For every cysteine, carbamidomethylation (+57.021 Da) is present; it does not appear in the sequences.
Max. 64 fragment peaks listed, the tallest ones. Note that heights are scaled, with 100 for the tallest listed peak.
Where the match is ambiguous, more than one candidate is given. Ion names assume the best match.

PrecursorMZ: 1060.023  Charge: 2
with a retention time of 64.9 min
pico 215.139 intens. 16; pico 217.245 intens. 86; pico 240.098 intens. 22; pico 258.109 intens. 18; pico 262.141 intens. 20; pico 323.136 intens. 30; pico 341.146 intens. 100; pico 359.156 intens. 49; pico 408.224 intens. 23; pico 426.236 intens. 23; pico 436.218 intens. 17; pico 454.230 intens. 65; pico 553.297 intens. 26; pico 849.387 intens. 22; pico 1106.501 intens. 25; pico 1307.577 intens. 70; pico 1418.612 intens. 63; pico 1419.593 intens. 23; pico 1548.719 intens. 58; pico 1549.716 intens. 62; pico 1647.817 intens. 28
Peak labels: 215.139 = int. TI; 240.098 = b2-H2O; 258.109 = b2; 262.141 = y2; 341.146 = b3-H2O; 359.156 = b3; 454.230 = b4-H2O; 553.297 = b5-H2O; 849.387 = y7; 1106.501 = y10; 1307.577 = y12; 1418.612 = y13-NH3; 1548.719 = y14; 1549.716 = y14 M+1; 1647.817 = y15
Possible sequences: {"EQTIVIQSNSGLTDEEIDK": "probable, 90%"}
Mods: none
Molecular formula: C88H147N23O37
Calculated monoisotopic mass: 2118.0328 Da
Matched intensity: 76%
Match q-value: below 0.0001
Protein match: Chaperone protein DnaK (dnaK, O06942)
Location: 466-484

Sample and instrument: The sample was obtained from Streptococcus mutans serotype C. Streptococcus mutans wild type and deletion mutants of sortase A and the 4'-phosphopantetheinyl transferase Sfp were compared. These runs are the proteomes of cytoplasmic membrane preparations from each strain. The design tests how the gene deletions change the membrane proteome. Sample conditions: material: cytoplasmic membrane; medium: Terleckyj defined medium; genotype: sfp deletion. Protease: trypsin. What were the spectra measured on? Q Exactive HF.